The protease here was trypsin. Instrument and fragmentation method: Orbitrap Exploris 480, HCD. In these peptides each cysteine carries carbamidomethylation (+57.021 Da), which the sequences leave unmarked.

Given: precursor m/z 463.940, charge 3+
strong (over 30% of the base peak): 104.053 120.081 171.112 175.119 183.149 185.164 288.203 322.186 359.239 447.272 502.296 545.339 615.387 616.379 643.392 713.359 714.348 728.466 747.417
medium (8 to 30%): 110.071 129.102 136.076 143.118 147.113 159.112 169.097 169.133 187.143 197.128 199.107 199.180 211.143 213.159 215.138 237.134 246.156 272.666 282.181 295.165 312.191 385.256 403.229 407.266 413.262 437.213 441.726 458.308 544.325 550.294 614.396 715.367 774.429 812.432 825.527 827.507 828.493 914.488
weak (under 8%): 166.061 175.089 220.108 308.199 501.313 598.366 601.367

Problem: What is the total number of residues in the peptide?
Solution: 13 amino acid residues.

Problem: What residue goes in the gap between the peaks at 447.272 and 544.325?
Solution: Measured gap 97.053 versus residue mass 97.053: a match to proline (P).

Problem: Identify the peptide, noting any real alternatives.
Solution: VHPLPVMASVLAR
Probability correct: 99%
Other possibilities: none found

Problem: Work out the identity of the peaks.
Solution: 175.12 is y1 | 246.16 is y2 | 359.24 is y3 | 458.31 is y4 | 545.34 is y5 | 616.38 is y6 | 747.42 is y7 | 237.13 is b2 | 447.27 is b4 | 544.33 is b5 | 272.67 is b5^2+ | 643.39 is b6 | 774.43 is b7 | 598.37 is y6-H2O | 215.14 is b4-H2O^2+ | 914.49 is b9-H2O | 308.20 is internal-PLP | 407.27 is internal-PLPV | 104.05 is immonium M | 110.07 is immonium H
Looks chimeric with: TPILVDLR, 2+, precursor 463.79. Ions: 199.11 is b2 | 288.20 is y2 | 312.19 is b3 | 403.23 is y3 | 502.30 is y4 | 728.47 is y6